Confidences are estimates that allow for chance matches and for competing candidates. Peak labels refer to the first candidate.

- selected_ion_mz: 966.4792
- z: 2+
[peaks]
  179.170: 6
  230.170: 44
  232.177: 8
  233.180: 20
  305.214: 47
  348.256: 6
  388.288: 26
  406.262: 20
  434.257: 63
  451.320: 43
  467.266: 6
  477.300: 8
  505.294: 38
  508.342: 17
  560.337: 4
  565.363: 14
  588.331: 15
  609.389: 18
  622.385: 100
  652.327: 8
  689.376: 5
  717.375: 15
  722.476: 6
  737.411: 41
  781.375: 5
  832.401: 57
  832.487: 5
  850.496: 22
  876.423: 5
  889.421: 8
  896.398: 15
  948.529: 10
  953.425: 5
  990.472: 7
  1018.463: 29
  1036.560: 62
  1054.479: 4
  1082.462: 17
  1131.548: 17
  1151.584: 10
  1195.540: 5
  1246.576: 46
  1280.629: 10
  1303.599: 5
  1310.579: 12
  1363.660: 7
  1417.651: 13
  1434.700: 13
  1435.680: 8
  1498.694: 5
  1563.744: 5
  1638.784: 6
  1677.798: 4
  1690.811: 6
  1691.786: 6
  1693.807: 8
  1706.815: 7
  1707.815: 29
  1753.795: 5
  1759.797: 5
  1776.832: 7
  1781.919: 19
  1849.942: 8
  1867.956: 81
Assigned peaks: {"305.214": "tag ion", "406.262": "a(1)", "434.257": "b(1)", "451.320": "y(1)", "477.300": "a(2)", "505.294": "b(2)", "565.363": "y(2)", "588.331": "b(3)-CH4SO", "622.385": "y(3)", "652.327": "b(3)", "717.375": "b(4)-CH4SO", "737.411": "y(4)", "781.375": "b(4)", "832.401": "b(5)-CH4SO", "832.487": "y(5)-H2O", "850.496": "y(5)", "889.421": "b(6)-CH4SO", "896.398": "b(5)", "953.425": "b(6)", "1018.463": "b(7)-CH4SO", "1036.560": "y(7)", "1082.462": "b(7)", "1131.548": "b(8)-CH4SO", "1151.584": "y(8)", "1195.540": "b(8)", "1246.576": "b(9)-CH4SO", "1280.629": "y(9)", "1303.599": "b(10)-CH4SO", "1310.579": "b(9)", "1363.660": "y(10)-CH4SO", "1434.700": "y(11)-CH4SO", "1498.694": "y(11)"}
What it could be:
1. (+304.21)-EAM(+15.99)EDGEIDGNK(+304.21) | very strong, 99%
Chemical formula: C67[13C]14H132N16[15N]4O31S; Calculated monoisotopic mass: 1930.9439 Da; Error: -0.0 ppm; Backbone bonds with an ion: 11 of 11; Protein: Nucleolin (Ncl, P09405); Protein positions: 625-636; Neutral mass: 1930.944 Da

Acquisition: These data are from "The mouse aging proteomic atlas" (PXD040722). In terms of species, the sample is from Mus musculus. Sample details: strain: C57BL/6J; genotype: wild type; mixed in run: ages 6, 15, 24 and 30 months. Peptides were generated by digestion with trypsin. Instrument for these spectra: Orbitrap Fusion Lumos.